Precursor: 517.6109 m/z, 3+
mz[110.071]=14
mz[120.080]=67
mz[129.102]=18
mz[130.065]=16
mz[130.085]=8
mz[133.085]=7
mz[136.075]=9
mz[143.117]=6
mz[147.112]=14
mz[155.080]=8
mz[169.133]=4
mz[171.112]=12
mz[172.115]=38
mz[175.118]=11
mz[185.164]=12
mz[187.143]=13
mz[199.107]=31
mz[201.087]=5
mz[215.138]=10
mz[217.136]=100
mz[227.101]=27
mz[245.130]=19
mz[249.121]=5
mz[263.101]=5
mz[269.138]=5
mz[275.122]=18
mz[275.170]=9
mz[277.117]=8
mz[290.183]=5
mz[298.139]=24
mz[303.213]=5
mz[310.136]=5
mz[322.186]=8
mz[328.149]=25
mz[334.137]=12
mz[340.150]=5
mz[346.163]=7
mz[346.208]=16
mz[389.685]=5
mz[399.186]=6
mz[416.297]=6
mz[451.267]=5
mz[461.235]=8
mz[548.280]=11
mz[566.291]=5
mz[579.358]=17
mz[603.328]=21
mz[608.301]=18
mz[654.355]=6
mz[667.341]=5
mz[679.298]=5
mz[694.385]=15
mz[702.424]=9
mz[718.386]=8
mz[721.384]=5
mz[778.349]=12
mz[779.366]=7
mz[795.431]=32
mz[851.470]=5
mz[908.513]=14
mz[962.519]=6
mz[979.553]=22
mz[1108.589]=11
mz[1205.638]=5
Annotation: 147.112 [y1 +K]; 303.213 [y2 +R]; 416.297 [y3 +I]; 579.358 [y4 +Y]; 290.183 [y4 2+]; 694.385 [y5 +D]; 795.431 [y6 +T]; 908.513 [y7 +L]; 979.553 [y8 +A]; 1108.589 [y9 +E]; 1205.638 [y10 +P]; 603.328 [y10 2+]; 245.130 [b2 +MI]; 129.102 [y1-H2O]; 130.085 [y1-NH3]; 962.519 [y8-NH3]; 217.136 [a2]; 298.139 [internal-PEA]; 310.136 [internal-TPE-H2O]; 328.149 [internal-TPE]; 399.186 [internal-TPEA]; 548.280 [internal-DYIR]; 136.075 [imm Y]
What it could be:
1. MITPEALTDYIRK (prob. 99%)
Elemental formula: C69H115N17O21S
Calculated monoisotopic mass: 1549.8174 Da
Mass error: -4.2 ppm
Explained intensity: 45%
Bonds covered: 11 of 12
From protein: BolA-like protein (NITMOv2_4089, A0A0K2GHR8)
Protein's organism: Nitrospira moscoviensis
Observed mass: 1549.811 Da
Likely also present: HHAPYGVFEGM(+15.99)TIFDAGAK (4+), giving 275.122 [b2]; 275.170 [y3]; 346.163 [b3]; 346.208 [y4]; 461.235 [y5]; 608.301 [y6]; 721.384 [y7]

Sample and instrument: Source species: Nitrospira moscoviensis. Conditions of this sample: run type: fraction series; strain: M-1; genome: NZ_CP011801.1; material: cells; medium: NOB mineral salts medium with nitrite; setting: membrane bioreactor, steady state; extract: soluble protein fraction, high pH reversed-phase fractionated; fraction: high pH fraction 6. Protease used: trypsin. MS instrument: Q Exactive.